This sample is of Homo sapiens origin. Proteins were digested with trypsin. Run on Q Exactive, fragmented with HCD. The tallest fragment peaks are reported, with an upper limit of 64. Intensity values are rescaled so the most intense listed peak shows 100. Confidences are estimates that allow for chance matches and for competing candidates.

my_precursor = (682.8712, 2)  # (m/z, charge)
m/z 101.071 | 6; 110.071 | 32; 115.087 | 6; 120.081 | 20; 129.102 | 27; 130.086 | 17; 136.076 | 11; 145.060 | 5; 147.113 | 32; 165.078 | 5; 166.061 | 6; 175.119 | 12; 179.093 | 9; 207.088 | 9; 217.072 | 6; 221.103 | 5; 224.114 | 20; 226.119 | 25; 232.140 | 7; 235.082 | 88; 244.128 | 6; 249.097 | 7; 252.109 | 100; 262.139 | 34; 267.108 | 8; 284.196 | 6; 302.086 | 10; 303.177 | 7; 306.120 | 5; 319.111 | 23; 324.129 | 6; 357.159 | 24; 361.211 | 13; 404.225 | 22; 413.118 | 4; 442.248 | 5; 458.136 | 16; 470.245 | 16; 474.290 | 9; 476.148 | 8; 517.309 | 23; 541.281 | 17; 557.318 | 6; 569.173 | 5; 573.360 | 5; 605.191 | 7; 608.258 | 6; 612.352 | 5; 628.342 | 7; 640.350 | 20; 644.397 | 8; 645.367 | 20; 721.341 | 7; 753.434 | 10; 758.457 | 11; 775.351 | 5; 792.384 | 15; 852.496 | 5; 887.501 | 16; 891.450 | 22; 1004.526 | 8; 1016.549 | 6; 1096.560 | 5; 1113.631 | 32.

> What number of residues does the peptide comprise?
12 amino acid residues.

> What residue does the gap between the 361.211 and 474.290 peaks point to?
The difference is 113.079, which corresponds to leucine or isoleucine (L/I), residue mass 113.084.

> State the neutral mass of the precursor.
A neutral mass of 1363.728 Da follows from (m/z − 1.00728) × 2.

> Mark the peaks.
147.11 y1 +K | 262.14 y2 +D | 361.21 y3 +V | 474.29 y4 +L | 573.36 y5 +V | 644.40 y6 +A | 1113.63 y10 | 557.32 y10^2+ | 252.11 b2 +NH | 608.26 b5 +PQM | 721.34 b6 +I | 792.38 b7 +A | 891.45 b8 +V | 1004.53 b9 +L | 129.10 y1-H2O | 130.09 y1-NH3 | 244.13 y2-H2O | 235.08 b2-NH3 | 775.35 b7-NH3 | 224.11 a2 | 226.12 int(PQ) | 284.20 int(IAV) | 357.16 int(PQM) | 470.25 int(PQMI) | 541.28 int(PQMIA) | 640.35 int(PQMIAV) | 101.07 imm(Q) | 110.07 imm(H)

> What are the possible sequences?
NHPQMIAVLVDK - 99%

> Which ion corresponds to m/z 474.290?
m/z 474.290 represents y4, namely the last 4 residues (LVDK), charge 1+.